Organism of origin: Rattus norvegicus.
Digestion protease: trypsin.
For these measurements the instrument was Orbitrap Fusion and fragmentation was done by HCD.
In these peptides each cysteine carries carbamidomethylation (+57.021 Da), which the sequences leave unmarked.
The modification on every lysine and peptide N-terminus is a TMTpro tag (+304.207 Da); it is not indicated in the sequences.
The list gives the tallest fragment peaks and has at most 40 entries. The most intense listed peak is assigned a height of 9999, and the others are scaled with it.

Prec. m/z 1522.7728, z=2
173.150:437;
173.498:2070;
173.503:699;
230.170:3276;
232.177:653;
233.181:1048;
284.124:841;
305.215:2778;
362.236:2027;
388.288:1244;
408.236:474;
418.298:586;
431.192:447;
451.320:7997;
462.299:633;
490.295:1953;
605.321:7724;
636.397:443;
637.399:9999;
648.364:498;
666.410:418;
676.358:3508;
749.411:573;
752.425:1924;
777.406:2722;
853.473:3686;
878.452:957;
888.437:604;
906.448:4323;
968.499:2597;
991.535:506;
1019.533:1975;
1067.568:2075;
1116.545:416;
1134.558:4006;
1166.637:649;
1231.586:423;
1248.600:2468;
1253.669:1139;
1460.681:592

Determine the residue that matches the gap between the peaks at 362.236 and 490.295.
They sit 128.059 apart, and that matches glutamine (Q) (residue mass 128.059).

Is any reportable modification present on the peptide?
No, none to report.

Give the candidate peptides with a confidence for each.
GQDATELDNPDAFLSVVDTDWK [99%]

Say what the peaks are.
m/z 637.399: y2
m/z 451.320: y1
m/z 605.321: b3
m/z 906.448: b6
m/z 1134.558: b8
m/z 853.473: y4
m/z 676.358: b4
m/z 305.215: cleaved tag
m/z 777.406: b5
m/z 968.499: y5
m/z 1248.600: b9
m/z 1067.568: y6
m/z 362.236: b1
m/z 1019.533: b7
m/z 490.295: b2
m/z 752.425: y3
m/z 1253.669: y8
m/z 878.452: a6
m/z 284.124: internal PDA
m/z 1166.637: y7
m/z 462.299: a2
m/z 888.437: b6-H2O
m/z 1460.681: b11
m/z 749.411: a5
m/z 991.535: a7
m/z 648.364: a4
m/z 431.192: internal PDAF
m/z 1231.586: b9-NH3
m/z 1116.545: b8-H2O

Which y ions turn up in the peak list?
y1, y2, y3, y4, y5, y6, y7 and y8.